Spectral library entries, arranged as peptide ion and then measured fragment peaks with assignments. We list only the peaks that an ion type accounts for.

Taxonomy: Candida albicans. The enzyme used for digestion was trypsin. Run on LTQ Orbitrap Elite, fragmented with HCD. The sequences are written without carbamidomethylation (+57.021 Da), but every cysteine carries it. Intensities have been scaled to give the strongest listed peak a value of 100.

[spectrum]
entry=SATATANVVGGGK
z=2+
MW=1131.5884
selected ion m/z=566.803
129.103 <100> "y1-H2O"
131.082 <97> "a2"
318.179 <82> "y4"
159.077 <82> "b2"
802.445 <75> "y9"
417.248 <54> "y5"
242.115 <54> "b3-H2O"
701.399 <42> "y8"
147.114 <40> "y1"
630.360 <34> "y7"
873.485 <33> "y10"
260.126 <28> "b3"
285.156 <25> "internal ANV"
313.152 <25> "b4-H2O"
130.087 <22> "y1-NH3"
214.119 <22> "internal VGG"
516.318 <21> "y6"
186.125 <16> "y2-H2O"
261.158 <16> "y3"
478.764 <15> "y11-H2O²⁺"
204.135 <14> "y2"
974.523 <14> "y11"
287.138 <12> "internal TAN"
386.205 <9> "internal TANV"
Est. probability: 0.99

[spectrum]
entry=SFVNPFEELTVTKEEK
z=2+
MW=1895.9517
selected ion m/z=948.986
235.109 <100> "b2"
207.114 <90> "a2"
129.103 <53> "y1-H2O"
1450.759 <42> "y12 13C"
1449.756 <42> "y12"
120.082 <37> "F immonium"
334.181 <26> "b3"
634.345 <24> "y5"
725.381 <23> "y12²⁺"
147.114 <22> "y1"
443.254 <21> "internal ELTV"
1076.587 <18> "y9"
834.460 <17> "y7"
1205.628 <17> "y10"
374.173 <16> "internal PFE"
782.401 <15> "y13²⁺"
503.218 <12> "internal PFEE"
130.087 <12> "y1-NH3"
102.056 <11> "E immonium"
1563.811 <10> "y13"
733.416 <10> "y6"
1352.701 <10> "y11"
387.194 <9> "y3-H2O"
533.296 <9> "y4"
258.147 <8> "y2-H2O"
405.202 <8> "y3"
276.158 <6> "y2"
1188.606 <6> "y10-NH3"
448.225 <6> "b4"
Est. probability: 0.99

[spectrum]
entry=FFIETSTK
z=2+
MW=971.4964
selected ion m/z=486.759
120.082 <100> "F immonium"
267.151 <23> "a2"
129.103 <18> "y1-H2O"
678.370 <15> "y6"
147.114 <13> "y1"
436.243 <9> "y4"
565.286 <8> "y5"
130.087 <8> "y1-NH3"
102.056 <7> "E immonium"
335.195 <5> "y3"
825.440 <5> "y7"
295.146 <5> "b2"
248.162 <5> "y2"
547.275 <3> "y5-H2O"
230.151 <2> "y2-H2O"
660.360 <2> "y6-H2O"
Est. probability: 0.99

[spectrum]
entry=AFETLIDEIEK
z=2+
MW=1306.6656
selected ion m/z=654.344
120.082 <100> "F immonium"
129.103 <38> "y1-H2O"
191.119 <37> "a2"
147.114 <37> "y1"
130.087 <23> "y1-NH3"
102.056 <23> "E immonium"
219.114 <22> "b2"
746.402 <17> "y6"
645.340 <9> "parent-H2O²⁺"
960.524 <8> "y8"
258.146 <8> "y2-H2O"
633.312 <7> "y5"
Est. probability: 0.99